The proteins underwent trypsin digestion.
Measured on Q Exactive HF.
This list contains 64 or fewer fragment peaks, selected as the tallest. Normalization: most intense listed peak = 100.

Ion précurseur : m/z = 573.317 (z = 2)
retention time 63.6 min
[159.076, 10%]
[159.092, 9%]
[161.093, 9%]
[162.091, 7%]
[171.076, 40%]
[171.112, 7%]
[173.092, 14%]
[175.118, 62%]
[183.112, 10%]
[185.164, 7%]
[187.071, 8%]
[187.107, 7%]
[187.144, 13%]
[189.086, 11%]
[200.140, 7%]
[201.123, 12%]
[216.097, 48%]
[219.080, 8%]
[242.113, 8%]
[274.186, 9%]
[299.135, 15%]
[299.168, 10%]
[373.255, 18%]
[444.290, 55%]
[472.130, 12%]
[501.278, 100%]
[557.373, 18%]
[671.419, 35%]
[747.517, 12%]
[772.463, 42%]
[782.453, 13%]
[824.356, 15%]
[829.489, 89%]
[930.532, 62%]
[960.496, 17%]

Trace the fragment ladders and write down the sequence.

The 2+ precursor at m/z 573.317 corresponds to a neutral mass of 1144.619 Da.

Here is the y series, read from the C-terminus and starting from water plus a proton (19.018):
y1 175.118: +156.100 = R
y2 274.186: +99.068 = V
y3 373.255: +99.069 = V
y4 444.290: +71.035 = A
y5 557.373: +113.083 = L/I
y6 671.419: +114.046 = N
y7 772.463: +101.044 = T
y8 829.489: +57.026 = G
y9 930.532: +101.043 = T
The last y ion falls 215.09 short of MH+, which corresponds to maybe N + T, or Q + S; order not shown

That gives [215.09 Da]TGTNLAVVR; these steps do not settle the rest. I and L are not distinguished.

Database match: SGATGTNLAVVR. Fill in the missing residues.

Gap 215.09 -> SGA (215.091)
Total: 1144.620 Da calculated, 1144.619 Da from the precursor.

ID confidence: almost certain, 99%
Peak annotations: [(159.076, "int(TG)"), (171.112, "int(AV)"), (173.092, "int(AT)"), (175.118, "y(1)"), (216.097, "b(3)"), (274.186, "y(2)"), (299.135, "b(4)-H2O"), (299.168, "int(NLA)"), (373.255, "y(3)"), (444.290, "y(4)"), (557.373, "y(5)"), (671.419, "y(6)"), (772.463, "y(7)"), (829.489, "y(8)"), (930.532, "y(9)")]